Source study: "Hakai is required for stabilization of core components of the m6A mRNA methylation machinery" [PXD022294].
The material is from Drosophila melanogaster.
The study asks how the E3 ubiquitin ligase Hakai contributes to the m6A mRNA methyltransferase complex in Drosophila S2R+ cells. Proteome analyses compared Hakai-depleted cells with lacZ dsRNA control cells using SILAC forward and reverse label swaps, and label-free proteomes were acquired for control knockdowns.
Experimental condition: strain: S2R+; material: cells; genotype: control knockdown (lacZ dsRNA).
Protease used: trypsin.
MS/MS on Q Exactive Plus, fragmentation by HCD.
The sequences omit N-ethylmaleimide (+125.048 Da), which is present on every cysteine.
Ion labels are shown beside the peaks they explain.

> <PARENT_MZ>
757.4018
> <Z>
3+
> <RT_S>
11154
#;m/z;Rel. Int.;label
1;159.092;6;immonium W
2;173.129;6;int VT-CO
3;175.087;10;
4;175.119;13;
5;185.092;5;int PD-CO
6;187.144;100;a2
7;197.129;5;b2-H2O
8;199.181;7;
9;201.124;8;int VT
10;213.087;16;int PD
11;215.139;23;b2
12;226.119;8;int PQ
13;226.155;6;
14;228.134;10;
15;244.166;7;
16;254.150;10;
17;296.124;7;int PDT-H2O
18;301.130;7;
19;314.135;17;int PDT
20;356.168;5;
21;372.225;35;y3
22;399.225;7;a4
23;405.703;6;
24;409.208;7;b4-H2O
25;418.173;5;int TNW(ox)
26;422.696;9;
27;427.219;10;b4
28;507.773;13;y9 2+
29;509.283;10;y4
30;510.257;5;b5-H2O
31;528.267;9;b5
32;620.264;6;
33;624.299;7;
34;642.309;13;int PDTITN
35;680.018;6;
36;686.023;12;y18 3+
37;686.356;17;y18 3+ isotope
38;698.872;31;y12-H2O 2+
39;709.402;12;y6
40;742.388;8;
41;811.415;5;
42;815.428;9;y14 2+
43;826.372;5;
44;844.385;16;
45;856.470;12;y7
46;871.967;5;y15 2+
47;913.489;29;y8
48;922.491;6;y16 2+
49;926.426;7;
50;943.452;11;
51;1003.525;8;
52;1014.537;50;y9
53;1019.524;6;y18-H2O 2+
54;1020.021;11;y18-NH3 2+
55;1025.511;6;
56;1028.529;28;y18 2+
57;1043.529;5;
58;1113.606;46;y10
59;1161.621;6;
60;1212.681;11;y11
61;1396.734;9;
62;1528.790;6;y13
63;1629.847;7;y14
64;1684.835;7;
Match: TIPDTITNW(ox)VVTGFSLHPQK
Posterior probability: 75%
Alternative assignments: something else 25%
Measured neutral mass: 2269.184 Da